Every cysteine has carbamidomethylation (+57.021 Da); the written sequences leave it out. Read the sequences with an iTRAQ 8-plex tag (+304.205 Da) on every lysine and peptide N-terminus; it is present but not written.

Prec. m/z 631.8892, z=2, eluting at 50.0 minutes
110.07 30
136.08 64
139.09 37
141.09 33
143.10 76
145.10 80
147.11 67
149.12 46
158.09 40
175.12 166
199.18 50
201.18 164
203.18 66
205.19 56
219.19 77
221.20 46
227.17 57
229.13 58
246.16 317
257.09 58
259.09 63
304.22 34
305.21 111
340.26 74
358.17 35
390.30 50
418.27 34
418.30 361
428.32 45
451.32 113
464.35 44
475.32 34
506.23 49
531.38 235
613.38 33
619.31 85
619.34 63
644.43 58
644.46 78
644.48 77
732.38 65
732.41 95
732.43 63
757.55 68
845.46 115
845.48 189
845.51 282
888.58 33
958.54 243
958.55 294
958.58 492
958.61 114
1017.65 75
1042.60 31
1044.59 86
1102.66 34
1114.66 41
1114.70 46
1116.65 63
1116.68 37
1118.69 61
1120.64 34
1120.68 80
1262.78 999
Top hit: LLILMEAR [99%]
Molecular formula: C50[13C]7H103N14[15N]O14S
Matched intensity: 44%
Backbone bonds with an ion: 7 of 7
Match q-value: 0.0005
Residues the ladder does not order: none
Peaks accounted for: {"y1-NH3": 158.09, "y1": 175.12, "y2-NH3": 229.13, "y2": 246.16, "int. LIL": 340.26, "y3-NH3": 358.17, "a1": 390.30, "b1": 418.30, "b2": 531.38, "y5": 619.31, "b3": 644.46, "y6": 732.41, "b4": 757.55, "y7": 845.51, "b5": 888.58, "b6": 1017.65, "precursor": 1262.78}

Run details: Source organism: Felis catus. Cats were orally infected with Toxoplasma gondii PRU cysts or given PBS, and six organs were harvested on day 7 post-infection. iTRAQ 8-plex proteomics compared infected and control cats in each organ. The sample: time: 7 days post-infection. Digestion enzyme: trypsin. The peptides were measured on TripleTOF 5600.